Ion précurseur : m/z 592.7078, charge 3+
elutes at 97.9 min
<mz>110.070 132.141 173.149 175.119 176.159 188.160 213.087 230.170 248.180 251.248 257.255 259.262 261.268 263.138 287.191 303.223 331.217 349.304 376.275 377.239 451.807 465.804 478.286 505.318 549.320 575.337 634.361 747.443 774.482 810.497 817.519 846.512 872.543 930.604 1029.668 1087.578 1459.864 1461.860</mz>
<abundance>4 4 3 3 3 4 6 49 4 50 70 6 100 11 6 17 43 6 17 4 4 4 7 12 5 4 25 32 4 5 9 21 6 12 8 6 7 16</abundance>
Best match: (tmt)-K(tmt)ETIVLEEK(tmt) (0.99)
Mods: a TMT 6/10/11-plex tag on the N-terminus, a TMT 6/10/11-plex tag on K1 and a TMT 6/10/11-plex tag on K9
Chemical formula: C72[13C]12H145N14[15N]3O23
Explained intensity: 32%
Cleavages seen: 6 of 8
From protein: STE20-like kinase (MGAL_10B065022, A0A8B6CCH4)
Residues: 426-434
Protein's organism: Mytilus galloprovincialis
Precursor neutral mass: 1775.102 Da
Residues whose order the peaks leave open: K1-T3
What each peak is: y1+ (376.275), y2+ (505.318), y3+ (634.361), y4+ (747.443), y5+ (846.512), b3+ (817.519), b4+ (930.604), b4++ (465.804), b5+ (1029.668), whole tag (230.170)

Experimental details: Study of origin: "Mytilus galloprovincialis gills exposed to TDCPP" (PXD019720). The analysed material came from Mytilus galloprovincialis. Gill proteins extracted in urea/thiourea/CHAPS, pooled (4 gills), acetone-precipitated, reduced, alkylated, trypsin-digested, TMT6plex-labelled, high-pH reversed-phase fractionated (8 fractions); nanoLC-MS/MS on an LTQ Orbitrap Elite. Sample conditions: run type: fraction series; material: gills; mixed conditions: control, solvent control (acetone) and TDCPP 10 µg/L at 7 and 28 days; extract: high pH reversed-phase peptide fraction; fraction: fraction 4. The peptides come from proteins digested with trypsin. Source instrument: LTQ Orbitrap Elite.